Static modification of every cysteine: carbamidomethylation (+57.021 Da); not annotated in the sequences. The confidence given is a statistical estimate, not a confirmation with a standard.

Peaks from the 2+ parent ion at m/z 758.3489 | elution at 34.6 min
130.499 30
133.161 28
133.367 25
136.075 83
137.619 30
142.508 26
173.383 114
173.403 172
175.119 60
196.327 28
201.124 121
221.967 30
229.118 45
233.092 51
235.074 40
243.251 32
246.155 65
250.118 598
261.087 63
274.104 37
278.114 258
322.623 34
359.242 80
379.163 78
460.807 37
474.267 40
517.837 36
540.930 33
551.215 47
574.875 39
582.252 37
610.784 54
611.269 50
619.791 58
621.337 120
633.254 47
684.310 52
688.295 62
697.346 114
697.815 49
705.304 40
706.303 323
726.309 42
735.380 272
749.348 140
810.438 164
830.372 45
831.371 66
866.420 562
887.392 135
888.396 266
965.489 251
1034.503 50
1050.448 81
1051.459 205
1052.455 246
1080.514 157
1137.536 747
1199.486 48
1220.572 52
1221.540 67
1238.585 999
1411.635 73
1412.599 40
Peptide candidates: {"NYTGDVMNFDIAR": "99%"}
Monoisotopic mass: 1514.6824 Da
Bond coverage: 11 of 12
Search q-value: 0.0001
Matched peaks: y11+ at 1238.585, y10+ at 1137.536, a2+ at 250.118, y7+ at 866.420, y6+ at 735.380, b2+ at 278.114, y8+ at 965.489, y9+ at 1080.514, p-H2O++ at 749.348, internal DI-CO at 201.124, y5+ at 621.337, imm. Y at 136.075, y3+ at 359.242, b3+ at 379.163, y2+ at 246.155, b2-NH3+ at 261.087, y1+ at 175.119, y11++ at 619.791, y11-H2O++ at 610.784, y11-H2O+ at 1220.572, b5+ at 551.215, b6-NH3+ at 633.254, internal DI at 229.118, y4+ at 474.267, internal TGD at 274.104

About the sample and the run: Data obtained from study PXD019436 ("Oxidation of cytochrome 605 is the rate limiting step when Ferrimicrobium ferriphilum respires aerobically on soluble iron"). Sampled organism(s): Ferrimicrobium acidiphilum DSM 19497. Conditions of this sample: run type: fraction series; strain: DSM 19497; material: cells; fraction: basic reverse phase fraction 09. Protease for the digest: trypsin. Acquisition: HCD on Orbitrap Fusion.